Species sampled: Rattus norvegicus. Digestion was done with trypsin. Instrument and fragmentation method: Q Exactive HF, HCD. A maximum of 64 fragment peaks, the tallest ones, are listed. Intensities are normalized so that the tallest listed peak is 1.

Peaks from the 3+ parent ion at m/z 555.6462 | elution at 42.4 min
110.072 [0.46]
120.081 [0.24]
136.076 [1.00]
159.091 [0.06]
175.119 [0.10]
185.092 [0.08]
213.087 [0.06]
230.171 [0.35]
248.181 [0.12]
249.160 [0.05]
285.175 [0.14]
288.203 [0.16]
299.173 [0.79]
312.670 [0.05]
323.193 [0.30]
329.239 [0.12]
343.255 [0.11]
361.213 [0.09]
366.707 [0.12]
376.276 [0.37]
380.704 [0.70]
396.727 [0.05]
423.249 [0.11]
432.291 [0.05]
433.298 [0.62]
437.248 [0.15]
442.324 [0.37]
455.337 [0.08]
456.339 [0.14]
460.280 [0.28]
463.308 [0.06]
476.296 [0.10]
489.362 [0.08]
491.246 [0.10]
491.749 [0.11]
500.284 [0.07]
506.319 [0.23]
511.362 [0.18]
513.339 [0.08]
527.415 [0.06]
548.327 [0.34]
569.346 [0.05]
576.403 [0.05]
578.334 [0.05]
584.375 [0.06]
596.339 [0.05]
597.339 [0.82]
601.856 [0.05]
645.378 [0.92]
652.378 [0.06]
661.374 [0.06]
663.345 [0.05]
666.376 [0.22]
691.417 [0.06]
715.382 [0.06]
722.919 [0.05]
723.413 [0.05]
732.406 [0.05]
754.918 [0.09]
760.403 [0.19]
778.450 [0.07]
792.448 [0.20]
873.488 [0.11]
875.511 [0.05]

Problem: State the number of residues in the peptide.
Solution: The peptide is 10 residues long.

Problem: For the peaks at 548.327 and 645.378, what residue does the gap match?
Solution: The gap equals 97.051 and corresponds to proline (P), which has a residue mass of 97.053.

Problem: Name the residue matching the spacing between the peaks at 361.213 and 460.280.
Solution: The match is valine (V): gap 99.067, residue mass 99.068.

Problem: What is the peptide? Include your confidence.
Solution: (tmt)-MVHYLFPDGK(tmt) 0.99

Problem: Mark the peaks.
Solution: 376.276 [y1]; 433.298 [y2]; 548.327 [y3]; 645.378 [y4]; 323.193 [y4 2+]; 792.448 [y5]; 396.727 [y5 2+]; 361.213 [b1]; 460.280 [b2]; 597.339 [b3]; 299.173 [b3 2+]; 760.403 [b4]; 380.704 [b4 2+]; 873.488 [b5]; 437.248 [b5 2+]; 569.346 [a3]; 732.406 [a4]; 185.092 [internal PD-CO]; 213.087 [internal PD]; 110.072 [immonium H]; 120.081 [immonium F]; 136.076 [immonium Y]; 230.171 [intact tag]

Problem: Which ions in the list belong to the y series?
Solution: y1, y2, y3, y4 and y5.